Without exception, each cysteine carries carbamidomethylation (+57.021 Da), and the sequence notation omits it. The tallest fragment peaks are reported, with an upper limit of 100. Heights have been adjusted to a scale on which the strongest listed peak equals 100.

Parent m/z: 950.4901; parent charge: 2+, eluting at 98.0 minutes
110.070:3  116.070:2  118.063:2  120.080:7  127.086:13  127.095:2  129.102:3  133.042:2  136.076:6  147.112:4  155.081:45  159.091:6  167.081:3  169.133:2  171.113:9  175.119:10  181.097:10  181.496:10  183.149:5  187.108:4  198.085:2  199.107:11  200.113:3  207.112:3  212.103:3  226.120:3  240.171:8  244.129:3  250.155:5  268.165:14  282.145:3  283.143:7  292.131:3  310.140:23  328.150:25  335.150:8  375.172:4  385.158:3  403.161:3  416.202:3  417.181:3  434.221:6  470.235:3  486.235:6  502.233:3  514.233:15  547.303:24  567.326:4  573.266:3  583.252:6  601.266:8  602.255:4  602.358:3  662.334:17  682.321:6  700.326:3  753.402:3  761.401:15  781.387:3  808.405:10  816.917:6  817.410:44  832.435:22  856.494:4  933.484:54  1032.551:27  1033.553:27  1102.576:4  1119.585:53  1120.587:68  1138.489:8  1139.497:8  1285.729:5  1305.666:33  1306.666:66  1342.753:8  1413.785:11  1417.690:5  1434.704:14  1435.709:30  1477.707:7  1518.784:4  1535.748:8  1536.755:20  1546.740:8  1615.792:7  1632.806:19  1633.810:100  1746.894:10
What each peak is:
y1	175.12
y2	335.15
y3	434.22
y4	547.30
y5	662.33
y6	761.40
y7	832.44
y8	933.48
y9	1032.55
y10	1119.59
y11	1305.67
y12	1434.70
y13	1535.75
y14	1632.81
b2	155.08
b3	268.17
b7	781.39
y12-NH3	1417.69
y14-NH3	1615.79
b3-H2O	250.16
a2	127.09
a3	240.17
internal PTE-H2O	310.14
internal PTE	328.15
internal EWS	403.16
internal EWSV	502.23
internal PTEW	514.23
internal PTEWS	601.27
internal PTEWSV	700.33
imm C(cam)	133.04
imm W	159.09
y9 13C	1033.55
y10 13C	1120.59
Call: GPIPTEWSVTAVDLVCR
ID confidence: 99%
Modifications: only the fixed ones; Cleavages seen: 15 of 16; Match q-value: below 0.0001; Protein match: Cysteine repeat modular protein B (TGRH88_015880, A0A7J6KC99); Residues: 2917-2933; Species: Toxoplasma gondii; Order not fixed by the main ion series: G1-P2

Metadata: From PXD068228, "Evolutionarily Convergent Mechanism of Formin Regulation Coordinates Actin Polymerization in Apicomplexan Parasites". Species sampled: Toxoplasma gondii ME49. Sample conditions: strain: ME49; extract: in-gel tryptic digest. Digest: trypsin. The instrument in this experiment was Orbitrap Eclipse.